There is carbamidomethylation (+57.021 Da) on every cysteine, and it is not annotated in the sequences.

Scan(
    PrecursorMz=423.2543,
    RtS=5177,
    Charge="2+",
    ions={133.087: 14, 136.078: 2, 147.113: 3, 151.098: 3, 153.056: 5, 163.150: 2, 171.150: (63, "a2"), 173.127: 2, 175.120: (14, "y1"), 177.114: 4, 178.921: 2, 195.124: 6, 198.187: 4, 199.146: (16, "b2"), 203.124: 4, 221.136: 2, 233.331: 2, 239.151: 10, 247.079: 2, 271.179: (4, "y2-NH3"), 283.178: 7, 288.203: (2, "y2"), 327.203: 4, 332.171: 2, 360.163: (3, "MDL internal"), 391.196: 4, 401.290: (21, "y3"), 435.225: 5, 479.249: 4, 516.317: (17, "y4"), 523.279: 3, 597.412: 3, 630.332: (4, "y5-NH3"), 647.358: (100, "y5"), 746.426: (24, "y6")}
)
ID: VVMDLLR
P(correct): 99%
Elemental formula: C37H68N10O10S
Calculated monoisotopic mass: 844.4841 Da
Cleavages seen: 6 of 6
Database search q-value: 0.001
Protein match: Acetyl-CoA carboxylase 1 (ACACA, Q13085)
Location: 986-992
Organism: Homo sapiens
Observed mass: 844.494 Da
Order not fixed by the main ion series: none

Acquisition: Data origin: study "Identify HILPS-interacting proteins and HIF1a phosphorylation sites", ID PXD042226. The sample was sourced from Homo sapiens. Sample conditions: material: RNA pull-down eluate; treatment: bait: biotinylated sense HILPS RNA. Protease used: trypsin. These are HCD spectra acquired on Q Exactive.